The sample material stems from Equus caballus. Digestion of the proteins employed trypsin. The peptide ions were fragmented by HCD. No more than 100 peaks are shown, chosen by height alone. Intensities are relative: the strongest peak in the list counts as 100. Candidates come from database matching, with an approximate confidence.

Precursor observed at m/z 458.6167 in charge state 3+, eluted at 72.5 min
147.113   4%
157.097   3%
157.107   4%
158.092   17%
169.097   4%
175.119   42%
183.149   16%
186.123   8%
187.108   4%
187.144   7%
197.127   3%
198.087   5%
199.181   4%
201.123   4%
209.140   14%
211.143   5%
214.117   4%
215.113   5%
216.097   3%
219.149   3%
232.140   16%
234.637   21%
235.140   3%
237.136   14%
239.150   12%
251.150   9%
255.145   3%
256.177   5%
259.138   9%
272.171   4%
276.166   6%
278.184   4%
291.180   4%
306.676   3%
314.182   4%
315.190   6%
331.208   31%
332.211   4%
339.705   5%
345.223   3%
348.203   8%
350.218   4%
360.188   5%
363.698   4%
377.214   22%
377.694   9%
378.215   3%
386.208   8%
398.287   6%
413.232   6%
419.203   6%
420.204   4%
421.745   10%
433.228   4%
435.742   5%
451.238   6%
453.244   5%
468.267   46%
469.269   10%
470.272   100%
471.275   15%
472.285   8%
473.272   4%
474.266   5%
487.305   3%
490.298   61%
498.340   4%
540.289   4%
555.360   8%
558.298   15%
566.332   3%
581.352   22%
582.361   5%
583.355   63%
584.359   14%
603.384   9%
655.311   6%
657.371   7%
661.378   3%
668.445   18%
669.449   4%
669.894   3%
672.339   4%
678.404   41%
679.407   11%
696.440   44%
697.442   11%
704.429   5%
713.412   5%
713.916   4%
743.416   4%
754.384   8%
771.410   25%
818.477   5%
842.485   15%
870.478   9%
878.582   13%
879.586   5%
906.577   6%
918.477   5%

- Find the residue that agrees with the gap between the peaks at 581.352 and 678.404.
  gap=97.052; residue=proline (P); residue mass=97.053

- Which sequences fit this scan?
  VRVDLLPLHVGR, very strong, 99%

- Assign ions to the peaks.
    470.272 b4
  583.355 b5
  468.267 y4
  696.440 b6
  175.119 y1
  678.404 y6
  331.208 y3
  581.352 y5
  234.637 y4++
  668.445 a6
  158.092 y1-NH3
  183.149 LP-CO internal
  232.140 y2
  471.275 b4 M+1
  237.136 HV internal
  209.140 HV-CO internal
  584.359 b5 M+1
  878.582 a8
  239.150 b2-NH3
  679.407 y6 M+1
  697.442 b6 M+1
  469.269 y4 M+1
  251.150 LH internal
  348.203 PLH internal
  555.360 a5
  451.238 y4-NH3
  906.577 b8
  256.177 b2
  211.143 LP internal
  339.705 y6++
  215.113 y2-NH3
  453.244 b4-NH3
  879.586 a8 M+1
  332.211 y3 M+1
  291.180 y5++
  669.449 a6 M+1
  157.107 y1-H2O
  350.218 LHV internal
  314.182 y3-NH3
  566.332 b5-NH3
  157.097 VG internal
  235.140 y4++ M+1
  661.378 y6-NH3
Likely co-fragmented peptide: RKGTDVNVFNTILTTR [z=4] - y2 276.166, y3 377.214, y4 490.298, b5 558.298, y5 603.384, b6 657.371, y6 704.429, b7 771.410, y7 818.477, b8 870.478